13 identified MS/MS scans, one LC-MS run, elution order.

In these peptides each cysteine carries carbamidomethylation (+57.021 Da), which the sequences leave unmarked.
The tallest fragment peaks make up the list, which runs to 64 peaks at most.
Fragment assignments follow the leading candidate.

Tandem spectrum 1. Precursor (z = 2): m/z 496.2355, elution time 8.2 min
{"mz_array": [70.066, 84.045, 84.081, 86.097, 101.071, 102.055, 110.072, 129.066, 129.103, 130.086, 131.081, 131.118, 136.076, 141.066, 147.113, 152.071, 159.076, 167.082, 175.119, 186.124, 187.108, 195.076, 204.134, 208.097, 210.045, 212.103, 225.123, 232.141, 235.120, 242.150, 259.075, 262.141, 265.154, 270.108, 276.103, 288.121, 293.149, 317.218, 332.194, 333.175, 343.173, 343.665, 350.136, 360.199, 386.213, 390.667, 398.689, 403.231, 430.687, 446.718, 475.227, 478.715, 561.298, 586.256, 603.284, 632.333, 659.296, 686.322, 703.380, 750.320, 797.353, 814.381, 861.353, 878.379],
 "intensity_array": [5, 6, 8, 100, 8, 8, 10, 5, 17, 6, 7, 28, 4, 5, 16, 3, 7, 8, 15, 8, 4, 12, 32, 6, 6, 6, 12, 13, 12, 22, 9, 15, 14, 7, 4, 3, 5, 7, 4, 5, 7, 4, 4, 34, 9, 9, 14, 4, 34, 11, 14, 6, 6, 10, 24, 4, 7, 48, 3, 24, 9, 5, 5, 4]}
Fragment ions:
175.119	y(1) +R
232.141	y(2) +G
360.199	y(3) +Q
475.227	y(4) +D
603.284	y(5) +Q
750.320	y(6) +M(+15.99)
878.379	y(7) +Q
242.150	b(2) +IQ
343.173	y(3)-17
586.256	y(5)-17
686.322	y(6)-64
814.381	y(7)-64
861.353	y(7)-17
430.687	y(7)-18^2
225.123	b(2)-17
276.103	internal QM(+15.99)
84.045	imm. Q-17
86.097	imm. L/I
101.071	imm. Q
Match: IQM(+15.99)QDQGR
Match probability: 0.99
Share of listed intensity explained: 50% | Neutral mass: 990.456 Da

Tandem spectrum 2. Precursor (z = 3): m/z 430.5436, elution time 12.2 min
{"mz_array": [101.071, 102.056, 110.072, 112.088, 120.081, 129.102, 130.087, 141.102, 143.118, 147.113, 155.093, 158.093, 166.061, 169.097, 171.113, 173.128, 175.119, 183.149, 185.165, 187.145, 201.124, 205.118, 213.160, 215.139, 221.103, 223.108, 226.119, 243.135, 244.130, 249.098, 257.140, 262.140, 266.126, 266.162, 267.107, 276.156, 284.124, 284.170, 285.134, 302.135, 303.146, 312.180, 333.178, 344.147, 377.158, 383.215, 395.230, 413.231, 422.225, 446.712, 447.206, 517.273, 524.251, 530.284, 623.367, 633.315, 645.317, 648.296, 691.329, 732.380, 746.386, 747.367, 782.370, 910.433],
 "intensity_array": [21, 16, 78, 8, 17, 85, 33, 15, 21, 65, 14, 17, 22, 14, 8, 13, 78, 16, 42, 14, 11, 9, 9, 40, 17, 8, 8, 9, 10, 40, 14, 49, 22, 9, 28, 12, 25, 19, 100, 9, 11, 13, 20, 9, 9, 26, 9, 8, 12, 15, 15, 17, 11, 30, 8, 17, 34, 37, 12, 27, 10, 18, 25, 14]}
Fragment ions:
175.119	y(1) +R
312.180	y(2) +H
383.215	y(3) +A
530.284	y(4) +F
782.370	y(6) +HD
910.433	y(7) +Q
524.251	y(8)^2 +H
243.135	b(2) +IE
645.317	b(5) +HQH
158.093	y(1)-17
446.712	y(7)-18^2
447.206	y(7)-17^2
215.139	a(2)
101.071	imm. Q
102.056	imm. E
110.072	imm. H
112.088	imm. R-17
120.081	imm. F
Match: IEHQHDFAHR
Match probability: 0.99
Share of listed intensity explained: 32% | Neutral mass: 1288.609 Da

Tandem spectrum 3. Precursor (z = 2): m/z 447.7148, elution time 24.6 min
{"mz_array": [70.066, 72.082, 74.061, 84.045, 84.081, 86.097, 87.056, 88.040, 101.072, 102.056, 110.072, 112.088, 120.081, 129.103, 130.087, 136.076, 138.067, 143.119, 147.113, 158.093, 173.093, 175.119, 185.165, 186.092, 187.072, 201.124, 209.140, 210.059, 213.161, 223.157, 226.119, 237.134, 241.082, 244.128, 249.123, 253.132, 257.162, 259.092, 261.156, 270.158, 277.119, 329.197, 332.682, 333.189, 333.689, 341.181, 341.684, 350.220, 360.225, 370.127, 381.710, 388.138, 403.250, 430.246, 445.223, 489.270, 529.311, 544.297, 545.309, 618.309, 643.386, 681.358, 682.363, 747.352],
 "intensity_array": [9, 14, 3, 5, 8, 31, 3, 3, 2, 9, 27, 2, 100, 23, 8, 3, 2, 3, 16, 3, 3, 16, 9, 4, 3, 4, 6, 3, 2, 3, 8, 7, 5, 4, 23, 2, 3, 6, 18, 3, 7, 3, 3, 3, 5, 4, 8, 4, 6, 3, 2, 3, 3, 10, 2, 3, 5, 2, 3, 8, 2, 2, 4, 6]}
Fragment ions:
147.113	y(1) +K
261.156	y(2) +N
360.225	y(3) +V
489.270	y(4) +E
618.309	y(5) +E
747.352	y(6) +E
277.119	b(2) +FE
129.103	y(1)-18
130.087	y(1)-17
244.128	y(2)-17
249.123	a(2)
241.082	internal EE-18
259.092	internal EE
370.127	internal EEE-18
388.138	internal EEE
72.082	imm. V
84.045	imm. E-18
84.081	imm. K-17
87.056	imm. N
102.056	imm. E
120.081	imm. F
Match: FEEEVNK
Match probability: 0.99
Share of listed intensity explained: 55% | Neutral mass: 893.415 Da

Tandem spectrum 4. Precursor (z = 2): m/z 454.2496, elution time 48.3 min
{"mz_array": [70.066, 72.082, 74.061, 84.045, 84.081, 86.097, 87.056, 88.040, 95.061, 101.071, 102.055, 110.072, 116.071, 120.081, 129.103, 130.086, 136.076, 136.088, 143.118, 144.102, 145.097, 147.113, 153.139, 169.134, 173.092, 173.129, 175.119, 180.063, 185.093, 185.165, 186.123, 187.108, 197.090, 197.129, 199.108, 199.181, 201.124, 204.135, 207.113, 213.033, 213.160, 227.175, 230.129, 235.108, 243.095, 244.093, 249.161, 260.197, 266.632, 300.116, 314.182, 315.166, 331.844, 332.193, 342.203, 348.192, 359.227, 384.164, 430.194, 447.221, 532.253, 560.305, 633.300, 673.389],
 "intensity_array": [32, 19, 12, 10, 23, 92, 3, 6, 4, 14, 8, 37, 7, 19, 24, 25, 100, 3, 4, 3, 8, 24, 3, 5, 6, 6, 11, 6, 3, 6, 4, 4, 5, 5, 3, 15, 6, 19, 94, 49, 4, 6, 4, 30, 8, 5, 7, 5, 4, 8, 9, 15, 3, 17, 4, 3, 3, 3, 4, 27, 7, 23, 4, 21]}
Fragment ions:
147.113	y(1) +K
204.135	y(2) +G
332.193	y(3) +Q
447.221	y(4) +D
560.305	y(5) +I
673.389	y(6) +L
235.108	b(2) +AY
348.192	b(3) +L
129.103	y(1)-18
130.086	y(1)-17
186.123	y(2)-18
187.108	y(2)-17
314.182	y(3)-18
315.166	y(3)-17
430.194	y(4)-17
207.113	a(2)
199.181	internal LI-28
227.175	internal LI
244.093	internal DQ
342.203	internal LID
84.045	imm. Q-17
84.081	imm. K-17
86.097	imm. L/I
88.040	imm. D
101.071	imm. Q
136.076	imm. Y
Match: AYLIDQGK
Match probability: 0.99
Share of listed intensity explained: 65% | Neutral mass: 906.485 Da

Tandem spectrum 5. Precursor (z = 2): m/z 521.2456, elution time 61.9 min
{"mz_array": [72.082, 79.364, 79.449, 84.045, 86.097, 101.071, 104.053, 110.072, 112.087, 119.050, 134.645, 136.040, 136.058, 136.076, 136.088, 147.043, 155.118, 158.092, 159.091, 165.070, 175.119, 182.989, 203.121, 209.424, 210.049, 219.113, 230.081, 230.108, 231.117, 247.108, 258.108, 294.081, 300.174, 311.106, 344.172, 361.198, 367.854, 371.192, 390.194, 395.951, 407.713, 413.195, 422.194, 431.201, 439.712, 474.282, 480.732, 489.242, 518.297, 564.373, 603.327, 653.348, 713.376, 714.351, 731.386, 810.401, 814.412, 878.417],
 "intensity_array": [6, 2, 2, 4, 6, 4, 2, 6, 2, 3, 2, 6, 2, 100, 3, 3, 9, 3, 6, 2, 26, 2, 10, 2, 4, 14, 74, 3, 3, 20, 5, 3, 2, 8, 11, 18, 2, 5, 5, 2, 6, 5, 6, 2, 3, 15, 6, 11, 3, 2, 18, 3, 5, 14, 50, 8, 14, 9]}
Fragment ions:
175.119	y(1) +R
361.198	y(2) +W
474.282	y(3) +I
603.327	y(4) +E
731.386	y(5) +Q
878.417	y(6) +M(+15.99)
439.712	y(6)^2
311.106	b(2) +YM(+15.99)
158.092	y(1)-17
344.172	y(2)-17
713.376	y(5)-18
714.351	y(5)-17
407.713	y(6)-64^2
431.201	y(6)-17^2
247.108	b(2)-64
489.242	precursor-64^2
258.108	internal QE
371.192	internal QEI
84.045	imm. E-18
86.097	imm. L/I
101.071	imm. Q
104.053	imm. M
112.087	imm. R-17
136.076	imm. Y
159.091	imm. W
Match: YM(+15.99)QEIWR
Match probability: 0.99
Share of listed intensity explained: 62% | Neutral mass: 1040.477 Da

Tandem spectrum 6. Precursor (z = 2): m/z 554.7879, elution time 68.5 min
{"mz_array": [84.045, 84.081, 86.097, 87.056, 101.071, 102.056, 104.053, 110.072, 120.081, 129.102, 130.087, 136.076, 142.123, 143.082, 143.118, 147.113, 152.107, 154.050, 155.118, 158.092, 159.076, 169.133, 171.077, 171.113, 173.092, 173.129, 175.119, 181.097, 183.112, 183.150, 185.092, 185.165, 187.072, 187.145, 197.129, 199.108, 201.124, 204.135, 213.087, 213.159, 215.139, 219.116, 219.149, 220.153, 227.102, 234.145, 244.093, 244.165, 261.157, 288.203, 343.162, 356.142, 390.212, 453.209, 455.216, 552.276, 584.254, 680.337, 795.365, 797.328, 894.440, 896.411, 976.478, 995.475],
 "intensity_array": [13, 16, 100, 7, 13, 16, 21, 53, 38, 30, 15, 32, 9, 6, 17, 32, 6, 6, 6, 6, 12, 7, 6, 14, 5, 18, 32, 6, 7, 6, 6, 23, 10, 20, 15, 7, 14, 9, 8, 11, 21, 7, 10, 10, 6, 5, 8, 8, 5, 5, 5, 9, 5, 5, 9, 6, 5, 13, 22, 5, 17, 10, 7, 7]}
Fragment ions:
175.119	y(1) +R
453.209	y(3) +YD
552.276	y(4) +V
680.337	y(5) +Q
795.365	y(6) +D
894.440	y(7) +V
995.475	y(8) +T
215.139	b(2) +LT
158.092	y(1)-17
197.129	b(2)-18
187.145	a(2)
343.162	internal VDQ
84.045	imm. Q-17
86.097	imm. L/I
101.071	imm. Q
136.076	imm. Y
Match: LTVDQVYDR
Match probability: 0.99
Share of listed intensity explained: 37% | Neutral mass: 1107.561 Da

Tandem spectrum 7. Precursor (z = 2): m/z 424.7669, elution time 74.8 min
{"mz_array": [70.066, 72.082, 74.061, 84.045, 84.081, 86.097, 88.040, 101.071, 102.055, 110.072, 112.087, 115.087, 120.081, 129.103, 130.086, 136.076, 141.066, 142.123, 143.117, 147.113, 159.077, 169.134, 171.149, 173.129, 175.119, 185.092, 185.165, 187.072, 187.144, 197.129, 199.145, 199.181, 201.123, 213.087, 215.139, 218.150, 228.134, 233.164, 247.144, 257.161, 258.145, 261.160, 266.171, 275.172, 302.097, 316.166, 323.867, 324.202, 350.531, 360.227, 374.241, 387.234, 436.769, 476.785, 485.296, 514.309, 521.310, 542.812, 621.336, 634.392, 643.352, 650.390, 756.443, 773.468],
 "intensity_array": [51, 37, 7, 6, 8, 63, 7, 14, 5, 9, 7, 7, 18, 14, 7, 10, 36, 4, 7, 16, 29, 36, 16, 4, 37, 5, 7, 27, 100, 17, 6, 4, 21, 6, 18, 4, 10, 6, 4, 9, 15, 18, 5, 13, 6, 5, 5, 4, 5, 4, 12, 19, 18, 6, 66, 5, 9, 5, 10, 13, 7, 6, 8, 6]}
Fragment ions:
147.113	y(1) +K
275.172	y(2) +Q
374.241	y(3) +V
521.310	y(4) +F
261.160	y(4)^2
634.392	y(5) +I
215.139	b(2) +TI
129.103	y(1)-18
130.086	y(1)-17
257.161	y(2)-18
258.145	y(2)-17
197.129	b(2)-18
74.061	a(1)
187.144	a(2)
360.227	internal IFV
72.082	imm. V
84.045	imm. Q-17
84.081	imm. K-17
86.097	imm. L/I
101.071	imm. Q
120.081	imm. F
Match: TIIFVQK
Match probability: 0.95
Share of listed intensity explained: 43% | Neutral mass: 847.519 Da

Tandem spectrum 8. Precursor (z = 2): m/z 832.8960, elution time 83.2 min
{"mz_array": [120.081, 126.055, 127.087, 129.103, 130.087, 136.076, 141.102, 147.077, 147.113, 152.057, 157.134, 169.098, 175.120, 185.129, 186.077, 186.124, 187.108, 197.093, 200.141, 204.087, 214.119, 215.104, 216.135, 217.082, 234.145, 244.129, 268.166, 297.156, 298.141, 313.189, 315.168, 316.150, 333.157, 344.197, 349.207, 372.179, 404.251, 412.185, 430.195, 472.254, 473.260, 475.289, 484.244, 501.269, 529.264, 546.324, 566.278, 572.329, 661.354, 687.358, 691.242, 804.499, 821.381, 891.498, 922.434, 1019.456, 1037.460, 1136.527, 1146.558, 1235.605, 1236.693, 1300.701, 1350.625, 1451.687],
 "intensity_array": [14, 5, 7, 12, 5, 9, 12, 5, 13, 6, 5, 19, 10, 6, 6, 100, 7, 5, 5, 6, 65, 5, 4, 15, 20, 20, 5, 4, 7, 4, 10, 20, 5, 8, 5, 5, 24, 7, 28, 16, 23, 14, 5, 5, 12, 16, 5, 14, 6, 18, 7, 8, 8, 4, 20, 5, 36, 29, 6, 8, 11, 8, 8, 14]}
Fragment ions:
147.113	y(1) +K
234.145	y(2) +S
404.251	y(4) +GI
475.289	y(5) +A
546.324	y(6) +A
661.354	y(7) +D
821.381	y(8) +C
922.434	y(9) +T
1037.460	y(10) +D
1136.527	y(11) +V
1235.605	y(12) +V
1350.625	y(13) +D
1451.687	y(14) +T
214.119	b(2) +NV
315.168	b(3) +T
430.195	b(4) +D
529.264	b(5) +V
129.103	y(1)-18
130.087	y(1)-17
216.135	y(2)-18
1019.456	y(10)-18
197.093	b(2)-17
297.156	b(3)-18
298.141	b(3)-17
412.185	b(4)-18
186.124	a(2)
501.269	a(5)
187.108	internal DV-28
215.104	internal DV
217.082	internal TD
313.189	internal AAGI
316.150	internal VTD
Match: NVTDVVDTCDAAGISK
Match probability: 0.99
Share of listed intensity explained: 65% | Neutral mass: 1663.777 Da

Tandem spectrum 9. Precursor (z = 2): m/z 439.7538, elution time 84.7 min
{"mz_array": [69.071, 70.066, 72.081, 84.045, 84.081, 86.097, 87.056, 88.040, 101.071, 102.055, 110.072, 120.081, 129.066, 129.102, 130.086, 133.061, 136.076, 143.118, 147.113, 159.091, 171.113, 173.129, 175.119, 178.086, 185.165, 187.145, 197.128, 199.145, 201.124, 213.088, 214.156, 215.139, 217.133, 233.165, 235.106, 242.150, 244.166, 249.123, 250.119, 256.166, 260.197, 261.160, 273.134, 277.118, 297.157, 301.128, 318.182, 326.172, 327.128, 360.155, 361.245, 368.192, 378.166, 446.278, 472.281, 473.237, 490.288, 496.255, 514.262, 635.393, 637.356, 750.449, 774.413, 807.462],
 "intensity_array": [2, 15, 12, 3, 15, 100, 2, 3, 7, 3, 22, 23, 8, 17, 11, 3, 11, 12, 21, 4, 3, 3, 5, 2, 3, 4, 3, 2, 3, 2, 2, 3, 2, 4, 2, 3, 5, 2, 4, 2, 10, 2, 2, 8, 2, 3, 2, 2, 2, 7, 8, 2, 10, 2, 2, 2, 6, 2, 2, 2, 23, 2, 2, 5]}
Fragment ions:
147.113	y(1) +K
260.197	y(2) +I
361.245	y(3) +T
490.288	y(4) +E
637.356	y(5) +F
807.462	y(7) +GI
129.066	b(2) +AG
242.150	b(3) +I
129.102	y(1)-18
130.086	y(1)-17
472.281	y(4)-18
101.071	a(2)
214.156	a(3)
143.118	internal GI-28
171.113	internal GI
187.145	internal TI-28
197.128	internal TI-18
215.139	internal TI
233.165	internal IF-28
249.123	internal FE-28
261.160	internal IF
277.118	internal FE
318.182	internal GIF
360.155	internal FET-18
378.166	internal FET
84.045	imm. E-18
84.081	imm. K-17
86.097	imm. L/I
102.055	imm. E
120.081	imm. F
Match: AGIFETIK
Match probability: 0.99
Share of listed intensity explained: 71% | Neutral mass: 877.493 Da

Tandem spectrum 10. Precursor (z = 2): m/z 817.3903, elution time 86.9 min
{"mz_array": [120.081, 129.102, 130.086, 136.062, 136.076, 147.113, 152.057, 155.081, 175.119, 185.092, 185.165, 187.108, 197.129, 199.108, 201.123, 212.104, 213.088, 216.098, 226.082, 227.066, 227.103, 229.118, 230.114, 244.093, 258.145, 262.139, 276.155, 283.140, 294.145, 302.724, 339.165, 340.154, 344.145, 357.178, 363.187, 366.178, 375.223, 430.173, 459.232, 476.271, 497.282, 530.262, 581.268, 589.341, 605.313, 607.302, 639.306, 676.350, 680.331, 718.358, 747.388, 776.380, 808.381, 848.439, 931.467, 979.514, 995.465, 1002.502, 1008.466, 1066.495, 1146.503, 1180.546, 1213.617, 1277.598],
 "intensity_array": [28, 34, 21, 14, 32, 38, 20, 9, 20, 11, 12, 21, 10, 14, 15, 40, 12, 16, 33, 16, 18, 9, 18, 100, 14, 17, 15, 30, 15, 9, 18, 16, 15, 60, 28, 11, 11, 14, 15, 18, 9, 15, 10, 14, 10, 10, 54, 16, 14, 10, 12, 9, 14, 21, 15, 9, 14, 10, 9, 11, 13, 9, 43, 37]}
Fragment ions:
147.113	y(1) +K
262.139	y(2) +D
363.187	y(3) +T
476.271	y(4) +L
605.313	y(5) +E
676.350	y(6) +A
747.388	y(7) +A
848.439	y(8) +T
995.465	y(9) +M(+15.99)
1180.546	y(11) +NA
1277.598	y(12) +P
244.093	b(2) +QD
357.178	b(3) +L
639.306	b(6) +PNA
129.102	y(1)-18
130.086	y(1)-17
931.467	y(9)-64
226.082	b(2)-18
227.066	b(2)-17
339.165	b(3)-18
340.154	b(3)-17
216.098	a(2)
808.381	precursor-18^2
201.123	internal DL-28
212.104	internal PN
229.118	internal DL
283.140	internal PNA
430.173	internal PNAM(+15.99)
Match: QDLPNAM(+15.99)TAAELTDK
Match probability: 0.99
Share of listed intensity explained: 58% | Neutral mass: 1632.766 Da

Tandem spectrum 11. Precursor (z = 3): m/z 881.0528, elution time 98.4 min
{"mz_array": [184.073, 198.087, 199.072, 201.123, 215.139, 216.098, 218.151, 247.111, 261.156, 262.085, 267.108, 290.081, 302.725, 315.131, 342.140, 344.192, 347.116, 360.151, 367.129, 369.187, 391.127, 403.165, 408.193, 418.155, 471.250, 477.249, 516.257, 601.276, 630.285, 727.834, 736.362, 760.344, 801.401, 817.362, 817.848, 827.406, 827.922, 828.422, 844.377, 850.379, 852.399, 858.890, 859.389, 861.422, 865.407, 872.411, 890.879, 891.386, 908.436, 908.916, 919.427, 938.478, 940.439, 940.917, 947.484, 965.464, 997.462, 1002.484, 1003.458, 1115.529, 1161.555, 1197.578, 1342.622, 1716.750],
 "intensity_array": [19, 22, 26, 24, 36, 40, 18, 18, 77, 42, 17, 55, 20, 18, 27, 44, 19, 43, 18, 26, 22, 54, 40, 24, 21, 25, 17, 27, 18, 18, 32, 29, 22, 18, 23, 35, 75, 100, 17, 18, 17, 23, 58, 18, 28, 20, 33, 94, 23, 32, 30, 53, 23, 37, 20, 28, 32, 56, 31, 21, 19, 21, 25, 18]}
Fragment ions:
261.156	y(3) +GGK
408.193	y(4) +M(+15.99)
736.362	y(7) +SQI
865.407	y(8) +E
1002.484	y(9) +H
1115.529	y(10) +I
817.362	y(14)^2
890.879	y(15)^2 +F
360.151	b(4)
344.192	y(4)-64
858.890	y(15)-64^2
342.140	b(4)-18
Match: GSNTCELVFDNCEIHESQIM(+15.99)GGK
Match probability: 0.90
Share of listed intensity explained: 22% | Neutral mass: 2640.137 Da

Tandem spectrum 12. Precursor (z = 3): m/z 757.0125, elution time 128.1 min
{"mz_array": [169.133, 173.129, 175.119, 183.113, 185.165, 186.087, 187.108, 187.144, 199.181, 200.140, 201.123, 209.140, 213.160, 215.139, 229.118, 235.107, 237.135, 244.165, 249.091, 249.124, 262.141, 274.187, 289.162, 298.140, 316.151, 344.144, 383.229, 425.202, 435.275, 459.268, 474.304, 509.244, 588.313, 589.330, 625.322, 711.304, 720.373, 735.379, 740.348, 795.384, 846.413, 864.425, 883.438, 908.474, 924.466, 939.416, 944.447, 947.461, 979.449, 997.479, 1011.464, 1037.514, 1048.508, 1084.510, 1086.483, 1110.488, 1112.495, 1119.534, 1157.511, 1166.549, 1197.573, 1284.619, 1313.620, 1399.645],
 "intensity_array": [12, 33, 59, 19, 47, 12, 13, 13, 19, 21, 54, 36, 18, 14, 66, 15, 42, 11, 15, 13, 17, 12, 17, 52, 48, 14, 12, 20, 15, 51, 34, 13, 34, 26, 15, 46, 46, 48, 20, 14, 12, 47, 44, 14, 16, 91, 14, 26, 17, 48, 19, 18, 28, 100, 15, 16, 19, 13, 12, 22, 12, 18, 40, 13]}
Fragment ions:
175.119	y(1) +R
289.162	y(2) +N
459.268	y(4) +GL
588.313	y(5) +E
735.379	y(6) +F
864.425	y(7) +E
1011.464	y(8) +M(+15.99)
1112.495	y(9) +T
237.135	b(2) +HV
509.244	b(5) +SAN
711.304	b(7) +SD
939.416	b(9) +LD
1086.483	b(10) +F
1157.511	b(11) +A
846.413	y(7)-18
947.461	y(8)-64
1048.508	y(9)-64
209.140	a(2)
298.140	internal SDL-18
316.151	internal SDL
344.144	internal DLD
Match: HVSANSDLDFATM(+15.99)EFEGLNR
Match probability: 0.99
Share of listed intensity explained: 41% | Neutral mass: 2268.016 Da

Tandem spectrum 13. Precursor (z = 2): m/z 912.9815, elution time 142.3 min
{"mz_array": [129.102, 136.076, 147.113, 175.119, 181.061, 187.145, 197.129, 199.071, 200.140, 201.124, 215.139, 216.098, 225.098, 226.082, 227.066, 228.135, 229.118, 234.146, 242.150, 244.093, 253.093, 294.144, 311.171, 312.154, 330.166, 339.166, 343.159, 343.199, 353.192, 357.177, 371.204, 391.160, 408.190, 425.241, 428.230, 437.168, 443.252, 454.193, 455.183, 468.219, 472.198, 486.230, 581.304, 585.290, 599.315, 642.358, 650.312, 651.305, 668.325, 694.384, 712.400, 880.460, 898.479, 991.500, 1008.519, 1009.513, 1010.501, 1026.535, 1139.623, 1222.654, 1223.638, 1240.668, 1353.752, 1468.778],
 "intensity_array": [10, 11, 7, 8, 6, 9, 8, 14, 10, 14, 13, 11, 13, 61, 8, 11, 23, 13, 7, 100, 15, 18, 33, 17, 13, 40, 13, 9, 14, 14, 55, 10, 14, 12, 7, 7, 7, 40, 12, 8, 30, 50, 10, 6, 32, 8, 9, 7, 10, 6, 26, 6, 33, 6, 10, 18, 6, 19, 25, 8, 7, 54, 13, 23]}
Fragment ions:
147.113	y(1) +K
234.146	y(2) +S
371.204	y(3) +H
486.230	y(4) +D
599.315	y(5) +I
712.400	y(6) +L
898.479	y(7) +W
1026.535	y(8) +Q
1139.623	y(9) +L
1240.668	y(10) +T
1353.752	y(11) +I
1468.778	y(12) +D
244.093	b(2) +EN
357.177	b(3) +I
585.290	b(5) +DI
129.102	y(1)-18
353.192	y(3)-18
468.219	y(4)-18
581.304	y(5)-18
694.384	y(6)-18
880.460	y(7)-18
1008.519	y(8)-18
1009.513	y(8)-17
1222.654	y(10)-18
1223.638	y(10)-17
226.082	b(2)-18
227.066	b(2)-17
339.166	b(3)-18
454.193	b(4)-18
455.183	b(4)-17
668.325	b(6)-18
216.098	a(2)
187.145	internal IT-28
197.129	internal IT-18
200.140	internal NI-28
201.124	internal ID-28
215.139	internal IT
225.098	internal HS
228.135	internal NI
229.118	internal ID
242.150	internal LQ
253.093	internal DH
312.154	internal DIT-18
330.166	internal DIT
343.159	internal NID
343.199	internal TLQ
428.230	internal LQW
443.252	internal IDIT
Match: ENIDITLQWLIDHSK
Match probability: 0.99
Share of listed intensity explained: 83% | Neutral mass: 1823.948 Da

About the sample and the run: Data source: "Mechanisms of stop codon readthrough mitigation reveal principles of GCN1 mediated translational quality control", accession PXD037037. Species in the dataset: Caenorhabditis elegans and Homo sapiens. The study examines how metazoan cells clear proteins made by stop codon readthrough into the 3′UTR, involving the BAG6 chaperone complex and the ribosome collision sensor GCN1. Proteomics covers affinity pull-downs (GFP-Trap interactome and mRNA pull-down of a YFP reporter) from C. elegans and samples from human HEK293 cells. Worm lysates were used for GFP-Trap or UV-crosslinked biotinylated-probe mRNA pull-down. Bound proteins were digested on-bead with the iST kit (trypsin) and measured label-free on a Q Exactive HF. Proteins were proteolysed with trypsin. Recorded with HCD fragmentation (instrument: Q Exactive HF).